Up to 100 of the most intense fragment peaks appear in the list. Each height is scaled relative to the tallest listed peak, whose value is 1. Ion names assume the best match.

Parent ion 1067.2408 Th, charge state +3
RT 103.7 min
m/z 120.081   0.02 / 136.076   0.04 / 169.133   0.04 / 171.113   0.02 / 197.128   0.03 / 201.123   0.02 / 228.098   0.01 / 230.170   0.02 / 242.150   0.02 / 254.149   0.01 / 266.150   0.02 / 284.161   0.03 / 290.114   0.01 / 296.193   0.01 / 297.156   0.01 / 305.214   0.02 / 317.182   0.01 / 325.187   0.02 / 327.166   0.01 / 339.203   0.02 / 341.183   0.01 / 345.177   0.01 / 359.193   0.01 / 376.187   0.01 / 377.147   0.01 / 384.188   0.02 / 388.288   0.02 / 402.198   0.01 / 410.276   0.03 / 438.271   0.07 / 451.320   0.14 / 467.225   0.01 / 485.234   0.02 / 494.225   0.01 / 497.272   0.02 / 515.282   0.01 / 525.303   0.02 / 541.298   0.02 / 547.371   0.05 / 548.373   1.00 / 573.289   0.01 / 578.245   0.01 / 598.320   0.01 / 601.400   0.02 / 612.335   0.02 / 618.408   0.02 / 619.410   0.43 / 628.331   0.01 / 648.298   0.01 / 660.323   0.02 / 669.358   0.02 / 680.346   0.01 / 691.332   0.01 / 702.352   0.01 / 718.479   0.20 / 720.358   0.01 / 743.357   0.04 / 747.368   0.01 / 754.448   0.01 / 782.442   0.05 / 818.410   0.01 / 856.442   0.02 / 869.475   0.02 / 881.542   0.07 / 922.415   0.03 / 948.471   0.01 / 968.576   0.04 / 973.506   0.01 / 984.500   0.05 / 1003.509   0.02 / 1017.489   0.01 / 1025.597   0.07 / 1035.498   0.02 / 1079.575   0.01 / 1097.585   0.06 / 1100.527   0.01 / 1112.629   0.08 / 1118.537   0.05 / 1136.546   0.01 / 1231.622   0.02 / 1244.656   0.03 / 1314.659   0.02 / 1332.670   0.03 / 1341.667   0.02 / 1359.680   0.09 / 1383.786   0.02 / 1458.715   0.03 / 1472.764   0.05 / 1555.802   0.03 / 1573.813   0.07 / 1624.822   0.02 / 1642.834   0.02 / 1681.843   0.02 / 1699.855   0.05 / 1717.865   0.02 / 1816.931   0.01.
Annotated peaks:
y2: 548.373
y3: 619.410
y4: 718.479
y1: 451.320
b14: 1359.680
y8: 1112.629
y7: 1025.597
b16: 1573.813
y5: 881.542
b5: 438.271
b12: 1097.585
b18-18: 1699.855
b11: 984.500
b15: 1472.764
b9: 782.442
int(PV-28): 169.133
immonium Y: 136.076
y6: 968.576
int(PV): 197.128
a5: 410.276
b13: 1244.656
int(PVS): 284.161
b16-18: 1555.802
b17-18: 1642.834
int(PVSSGL): 541.298
b6: 525.303
b8: 669.358
tag ion: 305.214
y3-18: 601.400
b2: 171.113
int(GAPV): 325.187
b7: 612.335
immonium F: 120.081
b14-18: 1341.667
b18: 1717.865
y11: 1383.786
b10: 869.475
b3: 242.150
b4: 339.203
int(PVS-18): 266.150
int(LS): 201.123
a9: 754.448
b19: 1816.931
b12-18: 1079.575
int(SSGL): 345.177
int(DLF): 376.187
int(LTSG): 359.193
Best candidate: LGAPVSSGLSDLFDLTSGVGTLSGSYVAPK(tmtpro)
Confidence: 0.99
Modified residues: a TMTpro tag on K30; Formula: C137[13C]7H232N32[15N]2O47; Calculated monoisotopic mass: 3198.6985 Da; Error: +0.7 ppm; Explained intensity: 79%; Cleavages seen: 25 of 29; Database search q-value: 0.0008; Protein's organism: Rattus norvegicus; Order taken from the database: L1-G2, S17-G18, G20-L22

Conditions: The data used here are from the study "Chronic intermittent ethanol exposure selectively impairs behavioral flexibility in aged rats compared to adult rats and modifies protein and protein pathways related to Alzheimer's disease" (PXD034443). Organism of origin: Rattus norvegicus. Sample details: material: hippocampus; time: young adult (8 weeks old at start); tmt mix: ethanol gavage and water gavage rats; fraction: 10. The proteins were cleaved with trypsin. The peptides were measured on Q Exactive HF.